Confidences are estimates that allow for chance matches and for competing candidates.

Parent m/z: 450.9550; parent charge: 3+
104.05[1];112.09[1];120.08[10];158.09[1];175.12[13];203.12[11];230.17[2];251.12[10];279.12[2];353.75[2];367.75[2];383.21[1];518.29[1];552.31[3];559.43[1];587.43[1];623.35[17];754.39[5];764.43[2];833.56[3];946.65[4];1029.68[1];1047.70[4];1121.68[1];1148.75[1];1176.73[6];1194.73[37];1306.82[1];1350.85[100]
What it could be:
* (tmt)-K(tmt)FVLTER | near certain
Formula: C57[13C]8H109N13[15N]2O15; Theoretical neutral mass: 1349.8437 Da; Precursor error: -0.4 ppm; Bond coverage: 6 of 6; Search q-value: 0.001; Protein match: ArfGAP with dual PH domains 1 (Adap1, E9PY16); Location: 150-156; Taxon: Mus musculus; Precursor neutral mass: 1349.843 Da; Order not fixed by the main ion series: none
Peak assignments: imm(R-NH3) = 112.09; imm(F) = 120.08; y1-NH3 = 158.09; y1 = 175.12; tag ion = 230.17; b2++ = 367.75; y4 = 518.29; a1 = 559.43; b1 = 587.43; y6 = 764.43; b3 = 833.56; b4 = 946.65; b5-H2O = 1029.68; b5 = 1047.70; a6 = 1148.75; b6 = 1176.73; precursor = 1350.85

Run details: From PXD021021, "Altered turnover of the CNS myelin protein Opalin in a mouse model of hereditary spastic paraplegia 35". In terms of species, the sample is from Mus musculus. Sample conditions: material: brain myelin; mixed conditions: wild type and FA2H knockout at 6, 13 and 17 months. Peptides were generated by digestion with trypsin. The instrument used was LTQ Orbitrap Velos. Charge deconvolution was applied to those fragments whose charge was readable.